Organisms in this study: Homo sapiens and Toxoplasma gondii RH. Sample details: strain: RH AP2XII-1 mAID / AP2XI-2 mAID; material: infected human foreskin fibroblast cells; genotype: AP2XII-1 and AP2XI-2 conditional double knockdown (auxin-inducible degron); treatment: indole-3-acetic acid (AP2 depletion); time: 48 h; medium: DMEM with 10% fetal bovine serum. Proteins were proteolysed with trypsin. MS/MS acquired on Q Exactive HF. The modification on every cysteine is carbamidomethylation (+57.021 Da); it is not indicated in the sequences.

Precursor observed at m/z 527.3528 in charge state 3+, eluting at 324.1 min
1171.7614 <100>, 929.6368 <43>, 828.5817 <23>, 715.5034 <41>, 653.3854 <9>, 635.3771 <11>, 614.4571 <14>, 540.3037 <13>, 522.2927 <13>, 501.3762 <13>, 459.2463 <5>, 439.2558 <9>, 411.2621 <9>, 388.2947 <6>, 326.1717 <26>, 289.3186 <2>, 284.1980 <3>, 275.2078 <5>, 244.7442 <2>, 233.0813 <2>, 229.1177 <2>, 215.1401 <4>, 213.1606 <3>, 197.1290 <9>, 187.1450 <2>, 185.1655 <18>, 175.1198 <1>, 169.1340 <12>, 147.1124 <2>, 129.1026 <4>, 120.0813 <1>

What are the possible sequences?
IVPVEITLTLLLKK 99%

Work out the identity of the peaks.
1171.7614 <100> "y(10)", 929.6368 <43> "y(8)", 828.5817 <23> "y(7)", 715.5034 <41> "y(6)", 653.3854 <9> "internal PVEITL", 635.3771 <11> "unknown", 614.4571 <14> "y(5)", 540.3037 <13> "internal PVEIT", 522.2927 <13> "unknown", 501.3762 <13> "y(4)", 459.2463 <5> "unknown", 439.2558 <9> "internal PVEI", 411.2621 <9> "unknown", 388.2947 <6> "y(3)", 326.1717 <26> "internal PVE", 289.3186 <2> "unknown", 284.1980 <3> "unknown", 275.2078 <5> "y(2)", 244.7442 <2> "unknown", 233.0813 <2> "unknown", 229.1177 <2> "internal VE", 215.1401 <4> "internal IT", 213.1606 <3> "b(2)", 197.1290 <9> "internal VP", 187.1450 <2> "internal IT-CO", 185.1655 <18> "a(2)", 175.1198 <1> "unknown", 169.1340 <12> "internal VP-CO", 147.1124 <2> "y(1)", 129.1026 <4> "y(1)-H2O", 120.0813 <1> "unknown"

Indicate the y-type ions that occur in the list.
y1, y2, y3, y4, y5, y6, y7, y8 and y10.